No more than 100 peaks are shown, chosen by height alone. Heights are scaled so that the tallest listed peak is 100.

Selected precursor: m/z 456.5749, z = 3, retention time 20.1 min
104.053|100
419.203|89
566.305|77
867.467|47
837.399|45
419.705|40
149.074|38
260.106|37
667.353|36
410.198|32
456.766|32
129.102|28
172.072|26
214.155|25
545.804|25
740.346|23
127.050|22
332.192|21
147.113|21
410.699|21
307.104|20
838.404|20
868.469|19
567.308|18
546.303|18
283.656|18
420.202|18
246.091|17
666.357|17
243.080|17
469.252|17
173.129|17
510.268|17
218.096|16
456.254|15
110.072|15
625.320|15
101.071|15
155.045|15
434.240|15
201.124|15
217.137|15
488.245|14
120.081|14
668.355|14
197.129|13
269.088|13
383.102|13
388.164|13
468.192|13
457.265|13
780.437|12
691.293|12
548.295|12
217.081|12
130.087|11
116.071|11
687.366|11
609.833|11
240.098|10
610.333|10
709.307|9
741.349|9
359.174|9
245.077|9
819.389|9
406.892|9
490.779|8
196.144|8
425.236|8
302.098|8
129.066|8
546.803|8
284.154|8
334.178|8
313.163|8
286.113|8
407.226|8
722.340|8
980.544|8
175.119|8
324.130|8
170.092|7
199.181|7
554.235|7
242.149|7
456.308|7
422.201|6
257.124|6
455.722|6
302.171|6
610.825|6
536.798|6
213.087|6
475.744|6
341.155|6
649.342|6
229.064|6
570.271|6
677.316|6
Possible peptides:
  MQQISLTPHGQK | very high
Chemical formula: C58H98N18O18S
Precursor mass error: +0.1 ppm
Matched intensity: 42%
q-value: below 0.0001
Protein match: Eukaryotic translation initiation factor 3 subunit A (NEZAVI_LOCUS12718, A0A9P0HMB6)
Protein positions: 635-646
Species: Nezara viridula
Observed mass: 1366.703 Da
Fragment ions:
  101.071 immonium Q
  104.053 immonium M
  110.072 immonium H
  129.102 y(1)-H2O
  130.087 y(1)-NH3
  147.113 y(1)
  243.080 b(2)-NH3
  260.106 b(2)
  283.656 y(5)++
  284.154 y(5)++ isotope
  302.171 SLT internal
  332.192 y(3)
  334.178 y(6)++
  388.164 b(3)
  420.202 PHGQ internal
  425.236 y(8)-H2O++
  434.240 y(8)++
  469.252 y(4)
  490.779 y(9)++
  545.804 y(10)-H2O++
  546.303 y(10)-H2O++ isotope
  546.803 y(10)-H2O++ 2nd isotope
  566.305 y(5)
  567.308 y(5) isotope
  570.271 b(5)-H2O
  609.833 y(11)-H2O++
  610.333 y(11)-H2O++ isotope
  649.342 y(6)-H2O
  667.353 y(6)
  668.355 y(6) isotope
  780.437 y(7)
  867.467 y(8)
  868.469 y(8) isotope
  980.544 y(9)

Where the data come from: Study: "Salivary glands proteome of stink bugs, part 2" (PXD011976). The biological source of the sample is Nezara viridula. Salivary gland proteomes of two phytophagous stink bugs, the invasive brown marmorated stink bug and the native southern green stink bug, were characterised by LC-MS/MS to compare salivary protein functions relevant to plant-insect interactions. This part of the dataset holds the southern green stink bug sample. Recorded for this sample: material: salivary glands; sex and stage: mature female; extract: soluble protein extract, trypsin digest. Digestion protease: trypsin. The instrument was Q Exactive Plus.